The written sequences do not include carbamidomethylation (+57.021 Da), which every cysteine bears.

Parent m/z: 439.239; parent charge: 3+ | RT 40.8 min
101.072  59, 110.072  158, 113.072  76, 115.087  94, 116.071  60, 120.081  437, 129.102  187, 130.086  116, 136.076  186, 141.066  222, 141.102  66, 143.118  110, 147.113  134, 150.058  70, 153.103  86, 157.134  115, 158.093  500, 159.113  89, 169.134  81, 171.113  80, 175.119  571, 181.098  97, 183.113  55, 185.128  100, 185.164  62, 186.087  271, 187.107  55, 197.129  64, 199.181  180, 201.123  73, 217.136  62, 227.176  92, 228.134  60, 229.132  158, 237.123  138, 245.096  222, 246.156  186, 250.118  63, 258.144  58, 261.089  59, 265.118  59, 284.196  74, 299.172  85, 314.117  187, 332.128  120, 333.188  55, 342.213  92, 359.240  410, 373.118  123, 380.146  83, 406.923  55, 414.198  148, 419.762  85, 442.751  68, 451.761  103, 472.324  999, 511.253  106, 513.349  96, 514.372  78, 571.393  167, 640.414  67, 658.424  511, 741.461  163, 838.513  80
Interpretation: NALDPM[Oxidation]SVLLAR, 99%
Calculated mass: 1314.6966 Da
Explained intensity: 62%
Bonds covered: 10 of 11
Source protein: Lysosomal Pro-X carboxypeptidase (PRCP, P42785)
Taxon: Homo sapiens
Observed mass: 1314.695 Da
Order taken from the database: N1-A2
Annotation: y1 175.119, y2 246.156, y3 359.240, y4 472.324, y5 571.393, y6 658.424, y8++ 451.761, b2 186.087, b3 299.172, b4 414.198, b5 511.253, y2-NH3 229.132, y3-NH3 342.213, y6-H2O 640.414, y7-CH4SO 741.461, y8-CH4SO 838.513, y8-CH4SO++ 419.762, y8-H2O++ 442.751, a2 158.093, int(AL-CO) 157.134, int(SV-CO) 159.113, int(AL) 185.128, int(SV) 187.107, int(LL-CO) 199.181, int(LL) 227.176, int(PM[Oxidation]) 245.096, int(PM[Oxidation]S-H2O) 314.117, int(PM[Oxidation]S) 332.128

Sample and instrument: Organism of origin: Homo sapiens. The sample: material: ejaculated spermatozoa. Digestion: trypsin. Fragmentation by HCD.